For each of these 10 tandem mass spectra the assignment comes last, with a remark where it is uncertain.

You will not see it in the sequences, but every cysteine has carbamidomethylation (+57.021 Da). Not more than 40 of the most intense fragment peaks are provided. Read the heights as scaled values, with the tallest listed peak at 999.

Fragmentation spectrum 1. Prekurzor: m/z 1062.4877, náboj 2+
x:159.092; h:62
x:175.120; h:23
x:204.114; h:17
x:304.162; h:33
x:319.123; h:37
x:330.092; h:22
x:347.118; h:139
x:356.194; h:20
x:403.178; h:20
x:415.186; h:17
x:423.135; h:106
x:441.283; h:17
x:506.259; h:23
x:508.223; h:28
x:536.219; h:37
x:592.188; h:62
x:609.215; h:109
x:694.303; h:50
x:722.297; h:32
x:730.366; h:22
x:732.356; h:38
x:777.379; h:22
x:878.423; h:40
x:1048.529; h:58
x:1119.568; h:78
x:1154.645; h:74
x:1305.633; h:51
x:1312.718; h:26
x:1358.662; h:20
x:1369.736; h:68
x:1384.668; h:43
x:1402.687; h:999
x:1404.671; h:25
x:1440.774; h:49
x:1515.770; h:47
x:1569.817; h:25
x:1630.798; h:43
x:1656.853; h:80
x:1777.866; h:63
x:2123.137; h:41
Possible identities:
- WCFDIPGEAGLTAAEETTR (99%)
Interpreted peaks: 175.12 = y1, 506.26 = y4, 777.38 = y7, 878.42 = y8, 1048.53 = y10, 1119.57 = y11, 1305.63 = y13, 1402.69 = y14, 1515.77 = y15, 1630.80 = y16, 1777.87 = y17, 347.12 = b2, 609.22 = b4, 722.30 = b5, 1384.67 = y14-H2O, 319.12 = a2, 694.30 = a5, 423.14 = CFD internal, 536.22 = CFDI internal, 159.09 = immonium W

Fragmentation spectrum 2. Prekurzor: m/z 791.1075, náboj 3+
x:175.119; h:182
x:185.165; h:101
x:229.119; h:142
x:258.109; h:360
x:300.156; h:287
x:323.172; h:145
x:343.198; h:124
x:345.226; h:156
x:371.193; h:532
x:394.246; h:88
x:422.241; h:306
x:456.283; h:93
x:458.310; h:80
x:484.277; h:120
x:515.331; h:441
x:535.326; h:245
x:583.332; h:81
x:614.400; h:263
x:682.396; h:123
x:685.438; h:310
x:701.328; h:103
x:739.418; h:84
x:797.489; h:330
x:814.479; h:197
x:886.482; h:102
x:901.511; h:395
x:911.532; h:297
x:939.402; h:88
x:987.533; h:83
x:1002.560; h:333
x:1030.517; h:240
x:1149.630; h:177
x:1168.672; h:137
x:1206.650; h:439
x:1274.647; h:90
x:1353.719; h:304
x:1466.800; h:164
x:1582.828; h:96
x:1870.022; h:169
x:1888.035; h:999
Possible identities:
- IDAALPPGAVLFGFTSEAVGIAVR (99%)
Interpreted peaks: 175.12 = y1, 345.23 = y3, 458.31 = y4, 515.33 = y5, 614.40 = y6, 685.44 = y7, 814.48 = y8, 901.51 = y9, 1002.56 = y10, 1149.63 = y11, 1206.65 = y12, 1353.72 = y13, 1466.80 = y14, 1888.04 = y19, 229.12 = b2, 300.16 = b3, 371.19 = b4, 484.28 = b5, 1870.02 = y19-H2O, 343.20 = a4, 456.28 = a5, 258.11 = DAA internal, 323.17 = PPGA internal, 422.24 = PPGAV internal, 535.33 = PPGAVL internal

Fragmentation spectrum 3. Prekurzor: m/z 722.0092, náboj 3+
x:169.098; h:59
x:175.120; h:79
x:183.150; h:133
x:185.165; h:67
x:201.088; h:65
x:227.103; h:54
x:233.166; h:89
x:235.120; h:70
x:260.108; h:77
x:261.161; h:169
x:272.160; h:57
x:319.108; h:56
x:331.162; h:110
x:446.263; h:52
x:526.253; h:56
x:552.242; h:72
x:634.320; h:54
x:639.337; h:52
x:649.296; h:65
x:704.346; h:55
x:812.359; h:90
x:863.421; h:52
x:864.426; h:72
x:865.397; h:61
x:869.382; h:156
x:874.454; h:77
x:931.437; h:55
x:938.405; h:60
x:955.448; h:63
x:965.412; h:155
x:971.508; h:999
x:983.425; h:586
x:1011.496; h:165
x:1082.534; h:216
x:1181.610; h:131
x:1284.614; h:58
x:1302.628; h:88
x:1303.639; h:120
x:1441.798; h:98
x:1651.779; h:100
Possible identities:
- LVDQSALFMGM[Oxidation]TAENLHDR (30%)
- LVDQSALFM[Oxidation]GMTAENLHDR (25%)
Positional isomers that this scan does not fully resolve.
Interpreted peaks (first sequence): 175.12 = y1, 955.45 = y8, 874.45 = b8, 526.25 = b5-NH3, 185.17 = a2

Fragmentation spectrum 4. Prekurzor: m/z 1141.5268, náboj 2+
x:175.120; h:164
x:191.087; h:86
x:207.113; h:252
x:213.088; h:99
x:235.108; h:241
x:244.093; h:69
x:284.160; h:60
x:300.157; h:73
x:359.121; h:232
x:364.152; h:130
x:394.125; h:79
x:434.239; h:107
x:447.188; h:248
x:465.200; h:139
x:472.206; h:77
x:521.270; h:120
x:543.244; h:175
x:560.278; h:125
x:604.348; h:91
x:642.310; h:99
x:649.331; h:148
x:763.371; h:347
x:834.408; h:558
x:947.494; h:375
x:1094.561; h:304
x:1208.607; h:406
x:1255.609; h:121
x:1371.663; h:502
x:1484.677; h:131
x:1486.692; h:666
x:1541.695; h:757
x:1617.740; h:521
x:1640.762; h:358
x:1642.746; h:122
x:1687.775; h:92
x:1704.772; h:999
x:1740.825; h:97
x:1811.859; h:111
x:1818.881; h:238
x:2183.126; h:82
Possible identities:
- SFETLSMDYNFLANQSGTTR (99%)
Interpreted peaks: 175.12 = y1, 434.24 = y4, 521.27 = y5, 649.33 = y6, 763.37 = y7, 834.41 = y8, 947.49 = y9, 1094.56 = y10, 1208.61 = y11, 1371.66 = y12, 1486.69 = y13, 1617.74 = y14, 1704.77 = y15, 235.11 = b2, 364.15 = b3, 465.20 = b4, 447.19 = b4-H2O, 560.28 = b5-H2O, 207.11 = a2

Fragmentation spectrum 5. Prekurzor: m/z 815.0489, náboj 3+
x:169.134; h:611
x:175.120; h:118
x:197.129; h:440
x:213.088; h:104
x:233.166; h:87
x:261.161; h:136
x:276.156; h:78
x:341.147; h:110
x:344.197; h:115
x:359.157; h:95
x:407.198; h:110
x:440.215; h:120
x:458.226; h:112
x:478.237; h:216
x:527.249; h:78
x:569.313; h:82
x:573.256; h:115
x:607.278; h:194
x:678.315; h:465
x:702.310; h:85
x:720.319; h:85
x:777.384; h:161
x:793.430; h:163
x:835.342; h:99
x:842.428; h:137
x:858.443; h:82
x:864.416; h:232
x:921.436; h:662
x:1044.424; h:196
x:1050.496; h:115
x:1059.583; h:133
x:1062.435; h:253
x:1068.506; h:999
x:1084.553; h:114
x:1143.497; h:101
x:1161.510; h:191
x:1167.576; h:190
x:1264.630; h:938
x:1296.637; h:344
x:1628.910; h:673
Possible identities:
- AGTEVDFDGTSVPVFGSVAEAMEK (99%)
Interpreted peaks: 276.16 = y2, 407.20 = y3, 478.24 = y4, 607.28 = y5, 678.32 = y6, 777.38 = y7, 864.42 = y8, 921.44 = y9, 1068.51 = y10, 1167.58 = y11, 1264.63 = y12, 359.16 = b4, 458.23 = b5, 573.26 = b6, 720.32 = b7, 835.34 = b8, 1050.50 = y10-H2O, 341.15 = b4-H2O, 440.22 = b5-H2O, 702.31 = b7-H2O, 1062.44 = b11-H2O, 1161.51 = b12-H2O, 169.13 = VP-CO internal, 197.13 = VP internal, 344.20 = PVF internal

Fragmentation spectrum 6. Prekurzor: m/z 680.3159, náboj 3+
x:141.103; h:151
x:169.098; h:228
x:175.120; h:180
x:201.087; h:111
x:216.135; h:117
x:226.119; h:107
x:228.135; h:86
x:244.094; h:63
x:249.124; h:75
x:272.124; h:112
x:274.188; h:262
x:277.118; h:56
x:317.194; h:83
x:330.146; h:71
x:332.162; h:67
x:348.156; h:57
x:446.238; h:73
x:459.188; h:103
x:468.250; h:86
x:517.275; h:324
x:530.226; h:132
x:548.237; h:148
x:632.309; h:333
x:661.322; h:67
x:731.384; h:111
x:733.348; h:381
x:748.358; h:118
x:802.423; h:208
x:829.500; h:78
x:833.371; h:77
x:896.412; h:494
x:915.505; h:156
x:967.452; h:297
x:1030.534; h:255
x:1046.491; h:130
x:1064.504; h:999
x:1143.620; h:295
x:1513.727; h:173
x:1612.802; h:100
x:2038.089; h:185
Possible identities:
- EFAEAIGDAAPAYTDAEAAR (99%)
Interpreted peaks: 175.12 = y1, 317.19 = y3, 446.24 = y4, 517.28 = y5, 733.35 = y7, 896.41 = y8, 967.45 = y9, 1064.50 = y10, 277.12 = b2, 348.16 = b3, 548.24 = b5, 661.32 = b6, 833.37 = b8, 1046.49 = y10-H2O, 330.15 = b3-H2O, 459.19 = b4-H2O, 530.23 = b5-H2O, 249.12 = a2, 141.10 = AP-CO internal, 169.10 = AP internal, 201.09 = AE internal, 244.09 = GDA internal, 272.12 = AEA internal, 332.16 = PAY internal

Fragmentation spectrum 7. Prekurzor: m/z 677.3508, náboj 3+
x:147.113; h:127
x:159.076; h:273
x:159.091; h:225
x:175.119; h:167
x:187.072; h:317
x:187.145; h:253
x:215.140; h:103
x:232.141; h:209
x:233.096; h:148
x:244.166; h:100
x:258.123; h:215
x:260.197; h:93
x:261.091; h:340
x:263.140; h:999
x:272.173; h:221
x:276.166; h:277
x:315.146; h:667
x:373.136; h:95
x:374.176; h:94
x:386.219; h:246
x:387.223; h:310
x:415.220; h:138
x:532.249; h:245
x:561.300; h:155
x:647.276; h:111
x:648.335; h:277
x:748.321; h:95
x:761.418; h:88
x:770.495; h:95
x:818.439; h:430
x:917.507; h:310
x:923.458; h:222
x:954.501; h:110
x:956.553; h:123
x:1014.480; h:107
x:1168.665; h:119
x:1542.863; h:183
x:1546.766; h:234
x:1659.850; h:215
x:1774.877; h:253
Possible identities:
- TLDDELAAQGVVGISGIDTR (90%)
Interpreted peaks: 175.12 = y1, 276.17 = y2, 561.30 = y5, 648.34 = y6, 761.42 = y7, 818.44 = y8, 917.51 = y9, 215.14 = b2, 1014.48 = b10, 187.15 = a2

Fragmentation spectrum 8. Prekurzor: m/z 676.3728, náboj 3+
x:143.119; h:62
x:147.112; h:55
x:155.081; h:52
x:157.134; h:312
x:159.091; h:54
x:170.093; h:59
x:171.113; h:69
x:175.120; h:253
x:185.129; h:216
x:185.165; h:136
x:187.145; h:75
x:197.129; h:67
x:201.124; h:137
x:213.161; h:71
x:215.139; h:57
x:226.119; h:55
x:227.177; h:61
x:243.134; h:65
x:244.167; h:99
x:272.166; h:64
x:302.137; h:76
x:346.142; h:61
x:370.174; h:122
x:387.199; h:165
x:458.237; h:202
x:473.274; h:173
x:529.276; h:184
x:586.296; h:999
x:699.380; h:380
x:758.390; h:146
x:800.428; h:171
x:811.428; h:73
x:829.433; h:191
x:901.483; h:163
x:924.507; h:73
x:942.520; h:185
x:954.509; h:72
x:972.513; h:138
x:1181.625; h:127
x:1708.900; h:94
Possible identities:
- ALSDSLLELLATTLGAAPDR (99%)
Interpreted peaks: 175.12 = y1, 387.20 = y3, 458.24 = y4, 529.28 = y5, 586.30 = y6, 699.38 = y7, 800.43 = y8, 901.48 = y9, 972.51 = y10, 185.13 = b2, 272.17 = b3, 829.43 = b8, 942.52 = b9, 370.17 = y3-NH3, 954.51 = y10-H2O, 811.43 = b8-H2O, 924.51 = b9-H2O, 157.13 = a2, 244.17 = a3, 143.12 = LG-CO internal, 171.11 = LG internal, 187.15 = TL-CO internal, 197.13 = TL-H2O internal, 201.12 = LS internal, 215.14 = TL internal, 227.18 = LL internal, 243.13 = LE internal

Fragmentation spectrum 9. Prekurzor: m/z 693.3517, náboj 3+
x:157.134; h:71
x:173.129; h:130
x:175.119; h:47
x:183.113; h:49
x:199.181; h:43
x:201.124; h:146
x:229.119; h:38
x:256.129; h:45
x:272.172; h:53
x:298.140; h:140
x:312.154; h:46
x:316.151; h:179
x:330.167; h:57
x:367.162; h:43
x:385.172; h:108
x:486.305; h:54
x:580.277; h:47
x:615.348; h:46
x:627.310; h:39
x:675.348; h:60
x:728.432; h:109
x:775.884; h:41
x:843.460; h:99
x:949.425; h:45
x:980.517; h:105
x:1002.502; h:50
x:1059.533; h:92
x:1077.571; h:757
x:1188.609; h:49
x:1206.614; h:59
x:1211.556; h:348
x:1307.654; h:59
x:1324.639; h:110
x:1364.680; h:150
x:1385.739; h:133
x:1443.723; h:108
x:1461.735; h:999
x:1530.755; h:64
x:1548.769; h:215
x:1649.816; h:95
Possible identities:
- VTDLTSPGTEPHDLELTPR (99%)
Interpreted peaks: 175.12 = y1, 272.17 = y2, 486.31 = y4, 615.35 = y5, 728.43 = y6, 843.46 = y7, 980.52 = y8, 1077.57 = y9, 1206.61 = y10, 1307.65 = y11, 1364.68 = y12, 1461.74 = y13, 1548.77 = y14, 1649.82 = y15, 201.12 = b2, 316.15 = b3, 1188.61 = y10-H2O, 1443.72 = y13-H2O, 1530.76 = y14-H2O, 183.11 = b2-H2O, 298.14 = b3-H2O, 173.13 = a2, 229.12 = DL internal, 256.13 = PGT internal, 312.15 = TDL-H2O internal, 330.17 = TDL internal, 385.17 = PGTE internal

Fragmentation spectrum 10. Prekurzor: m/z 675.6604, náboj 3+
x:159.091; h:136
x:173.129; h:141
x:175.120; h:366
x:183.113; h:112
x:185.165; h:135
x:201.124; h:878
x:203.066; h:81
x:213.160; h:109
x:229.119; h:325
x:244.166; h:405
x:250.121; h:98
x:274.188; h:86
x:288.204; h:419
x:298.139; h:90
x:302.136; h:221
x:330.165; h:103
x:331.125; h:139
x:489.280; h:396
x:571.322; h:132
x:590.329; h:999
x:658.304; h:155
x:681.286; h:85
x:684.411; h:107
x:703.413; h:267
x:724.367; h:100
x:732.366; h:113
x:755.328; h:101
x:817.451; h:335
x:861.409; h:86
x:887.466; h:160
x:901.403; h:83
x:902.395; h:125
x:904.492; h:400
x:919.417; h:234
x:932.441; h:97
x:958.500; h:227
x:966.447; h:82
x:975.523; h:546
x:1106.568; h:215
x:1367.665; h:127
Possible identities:
- DLTDNVNFMASNLTSQVR (99%)
Interpreted peaks: 175.12 = y1, 274.19 = y2, 489.28 = y4, 590.33 = y5, 703.41 = y6, 817.45 = y7, 904.49 = y8, 975.52 = y9, 1106.57 = y10, 1367.67 = y12, 229.12 = b2, 330.17 = b3, 658.30 = b6, 919.42 = b8, 887.47 = y8-NH3, 958.50 = y9-NH3, 755.33 = b7-NH3, 901.40 = b8-H2O, 902.40 = b8-NH3, 201.12 = a2, 331.13 = TDN internal

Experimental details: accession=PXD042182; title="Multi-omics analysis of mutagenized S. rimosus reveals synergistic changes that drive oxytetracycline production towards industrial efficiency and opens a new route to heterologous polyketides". Organism of origin: Streptomyces rimosus subsp. rimosus. For digestion, trypsin was used. The mass spectrometer was Q Exactive HF. The software merged each recognised isotope cluster into one peak at charge 1.